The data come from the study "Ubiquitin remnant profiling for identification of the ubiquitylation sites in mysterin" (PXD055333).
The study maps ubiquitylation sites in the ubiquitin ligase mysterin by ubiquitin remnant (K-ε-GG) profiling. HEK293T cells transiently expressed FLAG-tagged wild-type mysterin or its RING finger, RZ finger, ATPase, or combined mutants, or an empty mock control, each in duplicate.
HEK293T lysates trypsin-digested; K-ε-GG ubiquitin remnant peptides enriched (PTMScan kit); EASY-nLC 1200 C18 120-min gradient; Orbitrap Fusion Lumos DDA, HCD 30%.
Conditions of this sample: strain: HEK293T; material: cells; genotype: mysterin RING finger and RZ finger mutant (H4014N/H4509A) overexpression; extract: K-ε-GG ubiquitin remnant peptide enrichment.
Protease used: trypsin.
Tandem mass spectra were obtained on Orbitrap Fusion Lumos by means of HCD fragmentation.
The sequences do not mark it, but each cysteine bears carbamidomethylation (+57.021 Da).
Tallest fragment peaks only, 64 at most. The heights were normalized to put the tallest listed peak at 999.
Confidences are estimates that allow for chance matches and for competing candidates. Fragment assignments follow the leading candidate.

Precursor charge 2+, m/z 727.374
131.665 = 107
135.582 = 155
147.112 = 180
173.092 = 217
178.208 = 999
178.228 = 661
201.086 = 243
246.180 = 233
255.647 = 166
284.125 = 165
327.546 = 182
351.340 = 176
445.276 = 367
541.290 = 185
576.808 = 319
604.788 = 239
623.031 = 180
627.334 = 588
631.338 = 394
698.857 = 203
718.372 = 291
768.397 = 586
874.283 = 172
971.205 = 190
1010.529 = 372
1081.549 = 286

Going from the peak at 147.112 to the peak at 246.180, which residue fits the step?
The gap comes to 99.068. The residue that fits is valine (V), residue mass 99.068.

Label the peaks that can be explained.
y(11)++ 627.334
y(7)+ 768.397
y(6)+ 631.338
y(8)+ 1010.529
y(4)+ 445.276
y(10)++ 576.808
precursor-H2O++ 718.372
b(2)+ 201.086
b(11)++ 604.788
y(2)+ 246.180
a(2)+ 173.092
y(9)++ 541.290
y(1)+ 147.112
b(3)-H2O+ 284.125

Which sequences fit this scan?
AETAAK[GG]HGEAQVK (confidence 99%)

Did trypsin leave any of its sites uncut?
Zero.